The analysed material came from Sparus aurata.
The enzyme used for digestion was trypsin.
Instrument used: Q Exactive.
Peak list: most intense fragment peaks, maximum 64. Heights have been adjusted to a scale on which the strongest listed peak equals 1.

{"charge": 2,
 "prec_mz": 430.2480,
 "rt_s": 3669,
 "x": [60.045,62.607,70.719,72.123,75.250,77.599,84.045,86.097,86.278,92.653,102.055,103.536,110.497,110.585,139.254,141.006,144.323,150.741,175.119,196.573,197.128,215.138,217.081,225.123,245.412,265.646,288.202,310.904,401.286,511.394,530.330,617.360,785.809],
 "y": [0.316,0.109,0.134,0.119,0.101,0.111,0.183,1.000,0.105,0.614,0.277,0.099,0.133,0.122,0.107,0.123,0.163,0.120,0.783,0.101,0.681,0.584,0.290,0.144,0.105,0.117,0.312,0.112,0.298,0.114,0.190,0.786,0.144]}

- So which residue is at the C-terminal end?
  Arginine, i.e. R.

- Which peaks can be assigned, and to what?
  {"175.119": "y1 +R", "288.202": "y2 +L", "401.286": "y3 +L", "530.330": "y4 +E", "617.360": "y5 +S", "225.123": "b2-H2O", "102.055": "a1", "215.138": "a2", "217.081": "int. SE", "60.045": "immonium S", "84.045": "immonium E-H2O", "86.097": "immonium L/I"}

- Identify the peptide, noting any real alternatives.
  ELSELLR
Probability correct: 90%

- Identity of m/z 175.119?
  m/z 175.119 is y1: the last residue (R), charge 1+.

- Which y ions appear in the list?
  y1, y2, y3, y4 and y5.